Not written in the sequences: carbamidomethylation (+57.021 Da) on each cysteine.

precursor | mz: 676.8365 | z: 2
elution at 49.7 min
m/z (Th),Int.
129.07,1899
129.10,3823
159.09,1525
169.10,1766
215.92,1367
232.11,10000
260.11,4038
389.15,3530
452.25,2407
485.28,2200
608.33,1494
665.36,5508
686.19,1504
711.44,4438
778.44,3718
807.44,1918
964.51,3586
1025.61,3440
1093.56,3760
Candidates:
1. CVEWLGGVGFTK	90%
PTMs: only the fixed ones
Chemical formula: C62H93N15O17S
Theoretical neutral mass: 1351.6595 Da
Precursor error: -0.7 ppm
Share of listed intensity explained: 68%
Bond coverage: 5 of 11
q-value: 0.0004
Source protein: Short/branched chain specific acyl-CoA dehydrogenase, mitochondrial (acdh-3, O44549)
Protein's organism: Caenorhabditis elegans
Precursor neutral mass: 1351.658 Da
Residues whose order the peaks leave open: C1-V2, G6-V8, G9-K12
Ions assigned: [(129.10, "y1-H2O"), (159.09, "W immonium"), (232.11, "a2"), (260.11, "b2"), (389.15, "b3"), (452.25, "y4"), (665.36, "y7"), (778.44, "y8"), (964.51, "y9"), (1093.56, "y10")]

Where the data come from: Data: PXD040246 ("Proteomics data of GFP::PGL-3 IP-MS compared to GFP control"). The material is from Caenorhabditis elegans. Conditions of this sample: material: embryos; treatment: heat stress (26 °C); extract: GFP-Trap immunoprecipitation. Protein cleavage by trypsin. Run on Orbitrap Exploris 480, fragmented with HCD.